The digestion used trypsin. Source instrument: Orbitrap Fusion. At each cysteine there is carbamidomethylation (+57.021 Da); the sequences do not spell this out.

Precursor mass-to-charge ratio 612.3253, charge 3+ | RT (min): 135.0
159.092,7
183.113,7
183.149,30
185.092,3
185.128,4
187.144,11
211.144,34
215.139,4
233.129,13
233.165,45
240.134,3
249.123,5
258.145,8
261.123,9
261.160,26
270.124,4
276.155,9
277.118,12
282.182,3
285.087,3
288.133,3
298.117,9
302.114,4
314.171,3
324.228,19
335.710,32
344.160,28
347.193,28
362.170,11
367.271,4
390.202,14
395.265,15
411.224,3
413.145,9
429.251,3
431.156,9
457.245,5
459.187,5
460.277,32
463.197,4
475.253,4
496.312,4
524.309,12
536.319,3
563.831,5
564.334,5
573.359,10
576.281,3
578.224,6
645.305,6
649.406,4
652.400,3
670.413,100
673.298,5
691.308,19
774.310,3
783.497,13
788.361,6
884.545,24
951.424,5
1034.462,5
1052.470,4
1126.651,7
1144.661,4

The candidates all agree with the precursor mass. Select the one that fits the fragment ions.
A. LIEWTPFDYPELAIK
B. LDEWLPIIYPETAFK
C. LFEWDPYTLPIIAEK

Answer C: LFEWDPYTLPIIAEK.

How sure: high, 99%
Labelled peaks: 159.09 -> imm(W), 183.15 -> int(LP-CO), 185.13 -> int(IA), 187.14 -> int(TL-CO), 211.14 -> int(LP), 215.14 -> int(TL), 233.13 -> int(PY-CO), 233.17 -> a2, 249.12 -> int(FE-CO), 258.15 -> y2-H2O, 261.12 -> int(PY), 261.16 -> b2, 276.16 -> y2, 277.12 -> int(FE), 302.11 -> int(WD), 314.17 -> int(IAE), 324.23 -> int(LPI), 335.71 -> y6^2, 344.16 -> int(PYT-H2O), 347.19 -> y3, 362.17 -> int(PYT), 390.20 -> b3, 395.27 -> int(PIIA), 413.15 -> int(EWD-H2O), 431.16 -> int(EWD), 460.28 -> y4, 463.20 -> int(FEW), 475.25 -> int(PYTL), 524.31 -> y9^2, 563.83 -> y10-H2O^2, 564.33 -> y10-H2O^2 M+1, 573.36 -> y5, 576.28 -> b4, 578.22 -> int(FEWD), 652.40 -> y6-H2O, 670.41 -> y6, 673.30 -> b5-H2O, 691.31 -> b5, 783.50 -> y7, 788.36 -> b6, 884.55 -> y8, 951.42 -> b7, 1034.46 -> b8-H2O, 1052.47 -> b8, 1126.65 -> y10-H2O, 1144.66 -> y10